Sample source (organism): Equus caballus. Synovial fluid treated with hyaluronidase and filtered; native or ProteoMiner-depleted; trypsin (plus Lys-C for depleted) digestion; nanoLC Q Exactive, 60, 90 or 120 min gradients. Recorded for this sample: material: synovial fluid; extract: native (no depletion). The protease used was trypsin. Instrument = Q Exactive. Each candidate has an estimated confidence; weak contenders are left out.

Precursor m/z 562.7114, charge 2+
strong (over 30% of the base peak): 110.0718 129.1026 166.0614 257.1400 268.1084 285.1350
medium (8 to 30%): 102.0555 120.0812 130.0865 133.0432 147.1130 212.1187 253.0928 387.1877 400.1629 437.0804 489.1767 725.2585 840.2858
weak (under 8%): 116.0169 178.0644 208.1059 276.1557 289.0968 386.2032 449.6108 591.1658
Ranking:
- FHDC(cam)C(cam)Q(deam)EK (confidence 0.99)
PTMs: carbamidomethylation on C4, carbamidomethylation on C5 and deamidation on Q6
Chemical formula: C45H65N13O17S2
Theoretical neutral mass: 1123.4063 Da
Error: +1.7 ppm
Share of listed intensity explained: 75%
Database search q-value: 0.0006
Protein match: Vitamin D-binding protein (GC, F6T0P6)
Residues: 310-317
Taxon: Equus caballus
Measured neutral mass: 1123.408 Da
Peak annotations: 102.0555 imm. E, 110.0718 imm. H, 120.0812 imm. F, 129.1026 y1-H2O, 130.0865 y1-NH3, 133.0432 imm. C(cam), 147.1130 y1, 253.0928 int HD, 257.1400 a2, 276.1557 y2, 285.1350 b2, 387.1877 y3-H2O, 400.1629 b3, 489.1767 y7++, 725.2585 y5, 840.2858 y6